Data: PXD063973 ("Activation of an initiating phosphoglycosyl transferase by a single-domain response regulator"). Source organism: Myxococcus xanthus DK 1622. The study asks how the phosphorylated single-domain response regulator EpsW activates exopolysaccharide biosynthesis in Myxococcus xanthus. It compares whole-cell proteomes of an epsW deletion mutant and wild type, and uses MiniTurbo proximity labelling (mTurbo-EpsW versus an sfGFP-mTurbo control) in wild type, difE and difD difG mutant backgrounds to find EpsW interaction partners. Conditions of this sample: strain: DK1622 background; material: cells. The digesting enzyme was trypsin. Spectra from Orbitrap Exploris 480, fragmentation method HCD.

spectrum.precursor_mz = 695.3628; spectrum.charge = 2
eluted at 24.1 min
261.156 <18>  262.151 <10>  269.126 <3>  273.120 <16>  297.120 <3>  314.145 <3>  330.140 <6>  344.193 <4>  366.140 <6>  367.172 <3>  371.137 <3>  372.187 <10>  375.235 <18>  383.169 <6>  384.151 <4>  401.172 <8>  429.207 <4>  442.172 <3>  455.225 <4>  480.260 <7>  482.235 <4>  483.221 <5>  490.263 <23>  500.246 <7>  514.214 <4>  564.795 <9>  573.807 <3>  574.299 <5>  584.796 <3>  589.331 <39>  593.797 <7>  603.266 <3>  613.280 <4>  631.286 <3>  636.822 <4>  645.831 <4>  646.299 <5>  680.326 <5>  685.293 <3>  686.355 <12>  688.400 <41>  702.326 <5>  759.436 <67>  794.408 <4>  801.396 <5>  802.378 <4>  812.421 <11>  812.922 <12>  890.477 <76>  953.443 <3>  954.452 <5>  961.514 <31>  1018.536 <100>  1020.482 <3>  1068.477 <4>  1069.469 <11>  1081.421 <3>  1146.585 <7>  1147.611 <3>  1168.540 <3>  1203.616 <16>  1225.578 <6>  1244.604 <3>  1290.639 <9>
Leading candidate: VSGQGAMAVVDLSR (prob. 99%)
Mods: none
Monoisotopic mass: 1388.7082 Da
Matched intensity: 76%
Backbone bonds with an ion: 12 of 13
Source protein: Polyketide synthase type I (MXAN_4526, Q1D3S9)
Residues: 689-702
Neutral mass: 1388.711 Da
Identified fragments:
y2 262.151
internal-SGQ 273.120
internal-GQGA 314.145
internal-SGQG 330.140
a4 344.193
b4 372.187
y3 375.235
b5 429.207
b6-H2O 482.235
b6-NH3 483.221
y4 490.263
b6 500.246
y11-H2O^2 564.795
y5 589.331
y12-NH3^2 593.797
b7-H2O 613.280
b7 631.286
y13-H2O^2 636.822
y13^2 645.831
b8-NH3 685.293
prec-H2O^2 686.355
y6 688.400
b8 702.326
y7 759.436
b9 801.396
y8 890.477
y9 961.514
y10 1018.536
y11 1146.585
y12 1203.616
y13 1290.639